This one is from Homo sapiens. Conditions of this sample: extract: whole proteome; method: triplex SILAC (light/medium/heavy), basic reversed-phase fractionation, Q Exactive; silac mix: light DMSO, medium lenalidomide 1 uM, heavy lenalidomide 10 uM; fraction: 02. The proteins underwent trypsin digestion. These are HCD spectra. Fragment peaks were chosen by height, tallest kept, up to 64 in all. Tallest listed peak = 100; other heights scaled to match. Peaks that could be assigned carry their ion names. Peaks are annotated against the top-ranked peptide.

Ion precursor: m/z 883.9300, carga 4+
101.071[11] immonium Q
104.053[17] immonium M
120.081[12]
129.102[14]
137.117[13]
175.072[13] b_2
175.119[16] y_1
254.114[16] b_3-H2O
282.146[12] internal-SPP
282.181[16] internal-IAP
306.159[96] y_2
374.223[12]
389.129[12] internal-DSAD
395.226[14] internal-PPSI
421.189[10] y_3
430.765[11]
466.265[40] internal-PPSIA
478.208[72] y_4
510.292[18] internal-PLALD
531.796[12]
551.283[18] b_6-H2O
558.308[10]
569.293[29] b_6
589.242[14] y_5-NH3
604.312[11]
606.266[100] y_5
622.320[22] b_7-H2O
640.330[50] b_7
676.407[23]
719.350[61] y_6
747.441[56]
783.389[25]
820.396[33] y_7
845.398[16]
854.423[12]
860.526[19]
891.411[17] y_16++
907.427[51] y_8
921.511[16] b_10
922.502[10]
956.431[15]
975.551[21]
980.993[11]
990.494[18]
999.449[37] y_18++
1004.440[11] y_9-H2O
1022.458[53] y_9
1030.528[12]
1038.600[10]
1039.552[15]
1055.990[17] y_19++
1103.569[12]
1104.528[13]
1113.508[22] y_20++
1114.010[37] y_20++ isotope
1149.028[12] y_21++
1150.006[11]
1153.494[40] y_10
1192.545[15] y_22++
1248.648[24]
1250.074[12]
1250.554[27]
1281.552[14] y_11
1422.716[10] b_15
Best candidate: SSPPSIAPLALDSADLSEEKGSVQMDSTLQGDMR (prob. 0.99)
Modified residues: none; Elemental formula: C146H242N40O57S2; Theoretical neutral mass: 3531.6709 Da; Mass error: +5.7 ppm; Explained intensity: 69%; Protein's organism: Homo sapiens; Neutral mass: 3531.691 Da; Stretches of unproven order: P3-I6, P8-A10, L11-D12, S17-E18, E19-V23